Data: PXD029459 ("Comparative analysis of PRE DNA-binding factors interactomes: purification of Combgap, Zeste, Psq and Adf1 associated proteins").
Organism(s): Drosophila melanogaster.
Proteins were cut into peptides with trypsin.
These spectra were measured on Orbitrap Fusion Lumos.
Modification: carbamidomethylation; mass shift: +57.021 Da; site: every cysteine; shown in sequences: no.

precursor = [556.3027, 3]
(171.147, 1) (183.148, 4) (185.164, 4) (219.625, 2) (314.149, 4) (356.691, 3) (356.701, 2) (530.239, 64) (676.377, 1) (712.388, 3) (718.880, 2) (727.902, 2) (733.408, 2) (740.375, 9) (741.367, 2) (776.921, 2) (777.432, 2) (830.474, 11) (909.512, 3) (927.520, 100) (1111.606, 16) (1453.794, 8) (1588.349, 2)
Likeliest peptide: REPM[Oxidation]PLPPTLSGSLR (90%)
PTMs: oxidation on M4; Formula: C72H123N21O22S; Theoretical neutral mass: 1665.8872 Da; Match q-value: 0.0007; Observed mass: 1665.886 Da; Order not shown by the fragments: R1-M4, P8-R15
Assigned peaks:
y9	927.520
b4	530.239
y8	830.474
b6	740.375
b5^2	314.149
y9-H2O	909.512
b6-CH4SO	676.377